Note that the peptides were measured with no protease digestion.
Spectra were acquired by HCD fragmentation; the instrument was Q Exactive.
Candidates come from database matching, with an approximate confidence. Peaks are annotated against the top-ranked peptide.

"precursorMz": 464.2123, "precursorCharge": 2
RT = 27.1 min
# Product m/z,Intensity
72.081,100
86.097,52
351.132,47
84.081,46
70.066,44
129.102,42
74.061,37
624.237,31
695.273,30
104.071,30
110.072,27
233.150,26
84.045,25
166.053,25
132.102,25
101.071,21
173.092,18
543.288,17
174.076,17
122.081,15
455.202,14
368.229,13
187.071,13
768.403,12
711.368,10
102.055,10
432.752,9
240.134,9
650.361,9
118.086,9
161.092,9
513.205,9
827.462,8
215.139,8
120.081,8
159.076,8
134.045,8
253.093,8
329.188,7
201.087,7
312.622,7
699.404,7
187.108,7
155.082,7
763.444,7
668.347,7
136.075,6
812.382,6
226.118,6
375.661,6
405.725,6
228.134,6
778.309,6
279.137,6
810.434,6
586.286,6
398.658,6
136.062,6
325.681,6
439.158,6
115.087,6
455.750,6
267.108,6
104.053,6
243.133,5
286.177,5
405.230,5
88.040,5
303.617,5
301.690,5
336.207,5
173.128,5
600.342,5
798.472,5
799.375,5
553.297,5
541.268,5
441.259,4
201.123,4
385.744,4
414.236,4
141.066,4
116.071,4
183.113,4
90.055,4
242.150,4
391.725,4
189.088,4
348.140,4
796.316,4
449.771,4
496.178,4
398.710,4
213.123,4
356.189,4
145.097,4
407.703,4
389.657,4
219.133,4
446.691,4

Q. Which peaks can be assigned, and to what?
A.
immonium T	74.06
immonium Q-NH3	84.05
immonium L/I	86.10
immonium D	88.04
immonium Q	101.07
immonium H	110.07
y1+	132.10
y2-H2O+	215.14
y2+	233.15
b2+	253.09
y3-H2O+	286.18
b6-H2O++	303.62
b6++	312.62
b7++	348.14
b8-H2O++	389.66
y4-H2O+	414.24
b4+	439.16
precursor-H2O++	455.20
b5+	496.18
y6-H2O+	586.29
b6+	624.24
b7+	695.27
b8-H2O+	778.31
b8+	796.32

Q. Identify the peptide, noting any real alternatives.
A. HDADGQATL, probability 98%

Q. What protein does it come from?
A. 26S proteasome non-ATPase regulatory subunit 3 (PSMD3, O43242), residues 242 to 250.